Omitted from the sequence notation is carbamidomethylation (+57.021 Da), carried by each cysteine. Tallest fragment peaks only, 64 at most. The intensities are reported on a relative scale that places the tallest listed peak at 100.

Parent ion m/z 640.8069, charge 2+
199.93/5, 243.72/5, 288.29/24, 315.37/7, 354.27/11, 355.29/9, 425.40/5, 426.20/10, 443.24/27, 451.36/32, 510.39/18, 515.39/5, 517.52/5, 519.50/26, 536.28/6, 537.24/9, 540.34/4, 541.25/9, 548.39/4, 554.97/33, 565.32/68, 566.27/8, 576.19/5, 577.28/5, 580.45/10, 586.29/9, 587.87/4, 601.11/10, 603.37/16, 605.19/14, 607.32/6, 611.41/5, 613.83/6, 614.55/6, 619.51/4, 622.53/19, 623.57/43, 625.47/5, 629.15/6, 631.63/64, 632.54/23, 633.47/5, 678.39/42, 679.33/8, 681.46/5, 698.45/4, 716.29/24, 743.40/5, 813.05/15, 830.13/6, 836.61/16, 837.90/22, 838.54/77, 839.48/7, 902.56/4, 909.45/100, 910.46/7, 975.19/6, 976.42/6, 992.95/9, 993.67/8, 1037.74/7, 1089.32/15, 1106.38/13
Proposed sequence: GDAQACINYLR
Est. probability: 0.99
Close rivals: none
Molecular formula: C53H85N17O18S | Share of listed intensity explained: 61% | Cleavages seen: 9 of 10 | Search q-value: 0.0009 | Measured neutral mass: 1279.599 Da | Order not shown by the fragments: G1-D2
Peak assignments: {"y(2)": 288.29, "b(4)-H2O": 354.27, "b(5)-NH3": 426.20, "b(5)": 443.24, "y(3)": 451.36, "y(8)(2+)": 519.50, "y(4)-NH3": 548.39, "y(9)(2+)": 554.97, "y(4)": 565.32, "y(4) 13C": 566.27, "b(6)-NH3": 586.29, "b(6) or y(10)-H2O(2+)": 603.37, "precursor-H2O(2+)": 631.63, "y(5)": 678.39, "y(5) 13C": 679.33, "b(7)-H2O": 698.45, "b(7)": 716.29, "y(6)": 838.54, "y(6) 13C": 839.48, "y(7)": 909.45, "y(7) 13C": 910.46, "b(10)": 1106.38}

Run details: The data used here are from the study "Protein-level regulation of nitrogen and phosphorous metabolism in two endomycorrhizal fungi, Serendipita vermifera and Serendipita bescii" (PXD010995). Species sampled: Serendipita vermifera MAFF 305830. Experimental condition: method: 2D LC-MS/MS, LTQ Orbitrap. For digestion, trypsin was used. Fragment tolerance: 0.5 m/z.